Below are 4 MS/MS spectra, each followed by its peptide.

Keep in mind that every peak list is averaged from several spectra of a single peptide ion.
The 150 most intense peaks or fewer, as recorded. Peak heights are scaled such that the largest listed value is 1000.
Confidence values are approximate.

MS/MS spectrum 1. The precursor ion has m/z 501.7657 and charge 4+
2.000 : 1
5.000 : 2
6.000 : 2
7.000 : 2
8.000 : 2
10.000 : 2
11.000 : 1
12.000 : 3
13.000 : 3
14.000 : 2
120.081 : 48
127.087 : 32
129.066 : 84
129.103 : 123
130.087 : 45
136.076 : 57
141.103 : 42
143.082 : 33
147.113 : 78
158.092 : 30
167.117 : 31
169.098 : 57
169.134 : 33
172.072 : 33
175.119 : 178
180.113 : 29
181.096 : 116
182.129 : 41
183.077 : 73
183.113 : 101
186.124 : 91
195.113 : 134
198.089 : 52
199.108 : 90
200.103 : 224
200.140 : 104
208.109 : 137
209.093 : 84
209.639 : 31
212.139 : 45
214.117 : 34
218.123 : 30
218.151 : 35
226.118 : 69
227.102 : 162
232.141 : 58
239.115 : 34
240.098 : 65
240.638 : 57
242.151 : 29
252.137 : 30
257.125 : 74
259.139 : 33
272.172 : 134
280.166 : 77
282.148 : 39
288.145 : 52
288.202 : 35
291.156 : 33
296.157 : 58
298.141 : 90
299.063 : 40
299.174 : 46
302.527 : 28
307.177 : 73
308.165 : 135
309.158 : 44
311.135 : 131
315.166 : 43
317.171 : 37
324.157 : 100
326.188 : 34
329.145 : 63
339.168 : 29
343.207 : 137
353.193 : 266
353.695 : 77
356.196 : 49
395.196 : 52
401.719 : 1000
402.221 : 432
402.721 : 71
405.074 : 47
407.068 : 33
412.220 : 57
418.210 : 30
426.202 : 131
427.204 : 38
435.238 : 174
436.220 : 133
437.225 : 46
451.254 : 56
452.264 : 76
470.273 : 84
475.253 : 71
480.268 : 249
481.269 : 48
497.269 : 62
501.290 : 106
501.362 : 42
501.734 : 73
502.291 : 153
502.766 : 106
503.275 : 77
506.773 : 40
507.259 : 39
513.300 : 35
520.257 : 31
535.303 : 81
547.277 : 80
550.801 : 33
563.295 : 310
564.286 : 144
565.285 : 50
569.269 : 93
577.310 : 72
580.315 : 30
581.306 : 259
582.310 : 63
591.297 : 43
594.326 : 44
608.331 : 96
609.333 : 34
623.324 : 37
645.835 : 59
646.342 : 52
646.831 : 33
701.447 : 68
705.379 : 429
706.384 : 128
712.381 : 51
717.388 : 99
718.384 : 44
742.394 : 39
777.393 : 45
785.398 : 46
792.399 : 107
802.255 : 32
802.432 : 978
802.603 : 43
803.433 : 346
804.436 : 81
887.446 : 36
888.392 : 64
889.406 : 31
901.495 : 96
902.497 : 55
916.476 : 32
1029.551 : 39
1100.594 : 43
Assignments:
175.12 → y1 +R
272.17 → y2 +P
343.21 → y3 +A
480.27 → y4 +H
240.64 → y4++
608.33 → y5 +Q
705.38 → y6 +P
353.19 → y6++
802.43 → y7 +P
401.72 → y7++
901.50 → y8 +V
451.25 → y8++
1029.55 → y9 +Q
1100.59 → y10 +A
550.80 → y10++
712.38 → y13++ +PPE
475.25 → y13+++
226.12 → b2 +QP
581.31 → b5 +VQQ
158.09 → y1-NH3
591.30 → y5-NH3
296.16 → y5-NH3++
785.40 → y7-NH3
506.77 → y9-NH3++
208.11 → b2-H2O
209.09 → b2-NH3
307.18 → b3-H2O
435.24 → b4-H2O
436.22 → b4-NH3
563.30 → b5-H2O
497.27 → precursor-H2O++++
141.10 → int AP-CO
167.12 → int PP-CO
169.10 → int AP
195.11 → int PP
199.11 → int PE-CO
200.10 → int AQ
227.10 → int PE
257.13 → int QQ
298.14 → int PEA
299.17 → int AQV
311.14 → int EAQ-H2O
324.16 → int PPE
329.15 → int EAQ
356.20 → int VQQ
395.20 → int PPEA
426.20 → int PEAQ
353.70 → y6++ iso1
402.22 → y7++ iso1
402.72 → y7++ iso2
427.20 → int PEAQ iso1
437.23 → b4-NH3 iso1
481.27 → y4 iso1
582.31 → b5 iso1
609.33 → y5 iso1
706.38 → y6 iso1
803.43 → y7 iso1
804.44 → y7 iso2
902.50 → y8 iso1
Candidates, best first:
1. QPVQQPPEAQVPPQHAPR [99%]
Modifications: none
Chemical formula: C88H138N28O26

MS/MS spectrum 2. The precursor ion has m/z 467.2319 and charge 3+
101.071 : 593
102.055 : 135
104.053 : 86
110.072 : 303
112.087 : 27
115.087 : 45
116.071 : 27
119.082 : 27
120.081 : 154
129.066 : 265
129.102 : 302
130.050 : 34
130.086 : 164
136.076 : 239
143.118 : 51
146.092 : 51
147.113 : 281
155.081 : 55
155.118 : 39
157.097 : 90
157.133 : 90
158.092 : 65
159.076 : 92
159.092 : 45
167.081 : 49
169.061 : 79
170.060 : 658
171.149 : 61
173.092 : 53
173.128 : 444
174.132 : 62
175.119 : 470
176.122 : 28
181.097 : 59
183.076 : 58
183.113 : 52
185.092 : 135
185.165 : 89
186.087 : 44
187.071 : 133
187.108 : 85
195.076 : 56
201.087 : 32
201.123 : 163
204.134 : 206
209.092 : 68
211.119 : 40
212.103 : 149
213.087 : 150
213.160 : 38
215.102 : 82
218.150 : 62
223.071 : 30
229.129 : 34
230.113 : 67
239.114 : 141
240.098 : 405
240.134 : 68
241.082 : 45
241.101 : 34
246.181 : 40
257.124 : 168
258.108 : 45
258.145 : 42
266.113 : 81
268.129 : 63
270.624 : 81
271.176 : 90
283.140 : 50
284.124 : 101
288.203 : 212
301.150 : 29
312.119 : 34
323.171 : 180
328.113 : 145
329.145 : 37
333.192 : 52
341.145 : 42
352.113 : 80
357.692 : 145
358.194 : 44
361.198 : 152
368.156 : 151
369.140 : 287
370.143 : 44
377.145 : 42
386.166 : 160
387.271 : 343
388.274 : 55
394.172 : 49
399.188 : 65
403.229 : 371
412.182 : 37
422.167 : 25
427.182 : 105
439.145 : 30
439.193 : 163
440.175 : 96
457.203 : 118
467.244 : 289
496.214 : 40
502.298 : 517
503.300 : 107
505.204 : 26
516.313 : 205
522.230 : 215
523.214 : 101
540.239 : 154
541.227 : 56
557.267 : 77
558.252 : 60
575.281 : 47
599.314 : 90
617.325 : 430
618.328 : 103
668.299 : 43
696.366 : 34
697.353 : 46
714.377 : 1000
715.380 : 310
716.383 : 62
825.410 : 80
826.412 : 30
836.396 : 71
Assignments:
175.12 → y1 +R
288.20 → y2 +I
387.27 → y3 +V
502.30 → y4 +D
617.33 → y5 +D
714.38 → y6 +P
357.69 → y6++
257.12 → b2 +QQ
386.17 → b3 +E
457.20 → b4 +A
558.25 → b5 +T
158.09 → y1-NH3
271.18 → y2-NH3
599.31 → y5-H2O
696.37 → y6-H2O
697.35 → y6-NH3
825.41 → y7-NH3
239.11 → b2-H2O
240.10 → b2-NH3
368.16 → b3-H2O
369.14 → b3-NH3
439.19 → b4-H2O
440.18 → b4-NH3
540.24 → b5-H2O
541.23 → b5-NH3
668.30 → b6-H2O
101.07 → a1
229.13 → a2
155.08 → int AT-H2O
173.09 → int AT
183.08 → int EA-H2O
185.09 → int PD-CO
185.17 → int VI-CO
187.11 → int DV-CO
201.09 → int EA
212.10 → int TQ-H2O
213.09 → int PD
213.16 → int VI
215.10 → int DV
230.11 → int TQ
258.11 → int QE
283.14 → int ATQ-H2O
301.15 → int ATQ
328.11 → int PDD
329.15 → int QEA
341.15 → int QPD
427.18 → int PDDV
102.06 → E immonium
112.09 → R-NH3 immonium
176.12 → y1 iso1
241.10 → b2-NH3 iso1
358.19 → y6++ iso1
370.14 → b3-NH3 iso1
388.27 → y3 iso1
503.30 → y4 iso1
618.33 → y5 iso1
715.38 → y6 iso1
716.38 → y6 iso2
826.41 → y7-NH3 iso1
Candidates, best first:
1. QQEATQPDDVIR [99%]
Modifications: none
Chemical formula: C57H94N18O23

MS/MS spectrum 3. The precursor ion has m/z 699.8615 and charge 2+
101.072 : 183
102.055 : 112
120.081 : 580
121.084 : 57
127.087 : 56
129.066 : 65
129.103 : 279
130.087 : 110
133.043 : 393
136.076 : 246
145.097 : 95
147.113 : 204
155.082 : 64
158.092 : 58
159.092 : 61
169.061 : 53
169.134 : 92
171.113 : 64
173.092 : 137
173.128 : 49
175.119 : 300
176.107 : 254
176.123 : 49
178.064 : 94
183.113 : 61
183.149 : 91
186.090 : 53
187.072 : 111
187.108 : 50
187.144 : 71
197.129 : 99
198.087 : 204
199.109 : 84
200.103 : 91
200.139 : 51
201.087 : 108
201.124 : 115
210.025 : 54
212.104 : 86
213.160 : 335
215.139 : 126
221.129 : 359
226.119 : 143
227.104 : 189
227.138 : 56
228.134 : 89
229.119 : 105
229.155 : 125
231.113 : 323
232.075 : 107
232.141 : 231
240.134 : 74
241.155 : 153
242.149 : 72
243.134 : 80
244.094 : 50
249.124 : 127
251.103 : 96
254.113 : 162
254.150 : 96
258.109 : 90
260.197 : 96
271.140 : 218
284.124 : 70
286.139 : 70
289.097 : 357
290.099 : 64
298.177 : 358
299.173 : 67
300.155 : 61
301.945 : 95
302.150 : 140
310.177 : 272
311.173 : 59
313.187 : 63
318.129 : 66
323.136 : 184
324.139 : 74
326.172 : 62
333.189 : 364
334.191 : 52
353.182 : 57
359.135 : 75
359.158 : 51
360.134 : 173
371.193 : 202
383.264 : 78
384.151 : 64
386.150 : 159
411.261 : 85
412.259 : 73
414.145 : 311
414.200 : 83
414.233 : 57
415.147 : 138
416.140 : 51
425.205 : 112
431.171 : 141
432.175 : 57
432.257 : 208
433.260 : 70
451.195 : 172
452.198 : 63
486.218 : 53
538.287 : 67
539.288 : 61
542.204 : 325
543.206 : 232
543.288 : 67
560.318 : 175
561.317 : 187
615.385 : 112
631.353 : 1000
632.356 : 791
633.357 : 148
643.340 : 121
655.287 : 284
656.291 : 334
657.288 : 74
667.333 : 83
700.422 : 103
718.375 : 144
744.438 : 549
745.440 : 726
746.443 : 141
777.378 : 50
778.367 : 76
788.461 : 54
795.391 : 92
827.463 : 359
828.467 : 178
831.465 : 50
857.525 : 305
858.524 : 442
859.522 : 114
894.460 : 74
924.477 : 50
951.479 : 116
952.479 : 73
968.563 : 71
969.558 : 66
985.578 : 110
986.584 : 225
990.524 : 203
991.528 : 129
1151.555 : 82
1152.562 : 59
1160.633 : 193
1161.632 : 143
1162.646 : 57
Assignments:
175.12 → y1 +R
232.14 → y2 +G
333.19 → y3 +T
432.26 → y4 +V
560.32 → y5 +Q
631.35 → y6 +A
744.44 → y7 +I
857.53 → y8 +L
985.58 → y9 +Q
254.11 → b3 +Q(pyro)AA
414.15 → b4 +C(cam)
542.20 → b5 +Q
655.29 → b6 +L
158.09 → y1-NH3
543.29 → y5-NH3
155.08 → a2
226.12 → a3
386.15 → a4
299.17 → int AQV
313.19 → int IAQ
360.13 → int AC(cam)Q
412.26 → int IAQV
431.17 → int AAC(cam)Q
101.07 → Q immonium
133.04 → C(cam) immonium
176.12 → y1 iso1
334.19 → y3 iso1
415.15 → b4 iso1
432.18 → int AAC(cam)Q iso1
433.26 → y4 iso1
543.21 → b5 iso1
632.36 → y6 iso1
633.36 → y6 iso2
Candidates, best first:
1. Q(pyro)AAC(cam)QLIAQVTGR [99%]
Modifications: cyclisation to pyroglutamate on Q1 and carbamidomethylation on C4
Chemical formula: C58H99N19O19S

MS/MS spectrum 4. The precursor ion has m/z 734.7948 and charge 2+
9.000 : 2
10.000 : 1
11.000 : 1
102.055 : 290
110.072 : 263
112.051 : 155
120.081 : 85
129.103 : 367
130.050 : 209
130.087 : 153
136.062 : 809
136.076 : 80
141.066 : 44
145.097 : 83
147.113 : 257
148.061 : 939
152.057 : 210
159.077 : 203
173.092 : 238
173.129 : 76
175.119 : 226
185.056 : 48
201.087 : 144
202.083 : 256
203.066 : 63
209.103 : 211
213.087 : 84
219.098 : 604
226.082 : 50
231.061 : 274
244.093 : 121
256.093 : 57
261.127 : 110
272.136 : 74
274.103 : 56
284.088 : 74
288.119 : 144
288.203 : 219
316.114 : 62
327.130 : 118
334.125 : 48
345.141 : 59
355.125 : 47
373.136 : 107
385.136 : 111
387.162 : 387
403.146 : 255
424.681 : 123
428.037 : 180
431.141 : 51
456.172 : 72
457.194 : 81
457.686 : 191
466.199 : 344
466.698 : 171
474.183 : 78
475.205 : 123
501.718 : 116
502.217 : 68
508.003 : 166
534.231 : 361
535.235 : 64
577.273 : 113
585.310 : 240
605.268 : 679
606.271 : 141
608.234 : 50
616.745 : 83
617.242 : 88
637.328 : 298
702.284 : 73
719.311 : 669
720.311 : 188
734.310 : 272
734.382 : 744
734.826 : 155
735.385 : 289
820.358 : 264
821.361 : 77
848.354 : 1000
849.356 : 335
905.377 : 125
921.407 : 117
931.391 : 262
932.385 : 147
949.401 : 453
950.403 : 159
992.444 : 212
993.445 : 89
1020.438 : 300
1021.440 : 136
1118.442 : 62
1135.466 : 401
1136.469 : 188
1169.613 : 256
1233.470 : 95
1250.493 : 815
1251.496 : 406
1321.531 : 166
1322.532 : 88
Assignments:
148.06 → y1 +E
219.10 → y2 +A
334.13 → y3 +D
272.14 → b2 +RD
387.16 → b3 +D
534.23 → b4 +F
605.27 → b5 +A
719.31 → b6 +N
848.35 → b7 +E
424.68 → b7++
949.40 → b8 +T
475.21 → b8++
1020.44 → b9 +A
1135.47 → b10 +D
1250.49 → b11 +D
1321.53 → b12 +A
130.05 → y1-H2O
201.09 → y2-H2O
316.11 → y3-H2O
431.14 → y4-H2O
702.28 → b6-NH3
931.39 → b8-H2O
466.20 → b8-H2O++
501.72 → b9-H2O++
1118.44 → b10-NH3
1233.47 → b11-NH3
616.75 → b11-H2O++
617.24 → b11-NH3++
577.27 → a5
820.36 → a7
921.41 → a8
992.44 → a9
145.10 → int TA-CO
173.09 → int TA
203.07 → int DD-CO
226.08 → int NE-H2O
231.06 → int DD
244.09 → int NE
288.12 → int TAD
327.13 → int NET-H2O
345.14 → int NET
373.14 → int ADDA
403.15 → int TADD
102.06 → E immonium
120.08 → F immonium
466.70 → b8-H2O++ iso1
502.22 → b9-H2O++ iso1
535.24 → b4 iso1
606.27 → b5 iso1
720.31 → b6 iso1
821.36 → a7 iso1
849.36 → b7 iso1
932.39 → b8-H2O iso1
950.40 → b8 iso1
993.45 → a9 iso1
1021.44 → b9 iso1
1136.47 → b10 iso1
1251.50 → b11 iso1
1322.53 → b12 iso1
Candidates, best first:
1. RDDFANETADDAE [99%]
Modifications: none
Chemical formula: C58H85N17O28

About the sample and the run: The sample was taken from Escherichia coli. Fragmented by HCD.